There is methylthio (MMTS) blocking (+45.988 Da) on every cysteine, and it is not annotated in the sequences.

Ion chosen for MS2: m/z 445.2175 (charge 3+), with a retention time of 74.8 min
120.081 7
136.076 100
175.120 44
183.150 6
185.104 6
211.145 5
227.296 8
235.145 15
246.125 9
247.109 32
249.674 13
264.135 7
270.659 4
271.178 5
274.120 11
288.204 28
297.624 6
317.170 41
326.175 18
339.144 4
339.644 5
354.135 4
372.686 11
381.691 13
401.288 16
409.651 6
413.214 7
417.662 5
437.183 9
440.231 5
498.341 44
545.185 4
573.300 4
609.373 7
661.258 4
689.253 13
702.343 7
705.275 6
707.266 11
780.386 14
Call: QYYVEEPLLR and an aluminium ion in place of three protons (+23.958 Da), position not fixed by the fragments
Assignment confidence: probable
Fragment ions: 136.076 = immonium Y; 175.120 = y1; 183.150 = int. PL-CO; 211.145 = int. PL; 249.674 = y4^2+; 264.135 = a2; 271.178 = y2-NH3; 274.120 = b2-H2O; 288.204 = y2; 381.691 = y6-H2O^2+; 401.288 = y3; 437.183 = b3-H2O; 440.231 = y7^2+; 498.341 = y4; 545.185 = int. YVE[Cation:Al]E; 609.373 = y5-H2O; 689.253 = b5-H2O; 707.266 = b5; 780.386 = y6

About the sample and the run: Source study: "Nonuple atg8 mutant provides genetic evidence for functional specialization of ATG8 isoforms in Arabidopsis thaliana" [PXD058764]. Sample origin: Arabidopsis thaliana. Conditions of this sample: strain: Col-0; material: seedlings, 7-day-old; extract: streptavidin pull-down of biotinylated proteins, on-bead trypsin digest. Proteins were digested with trypsin. Instrument: Orbitrap Exploris 480; fragmentation: HCD.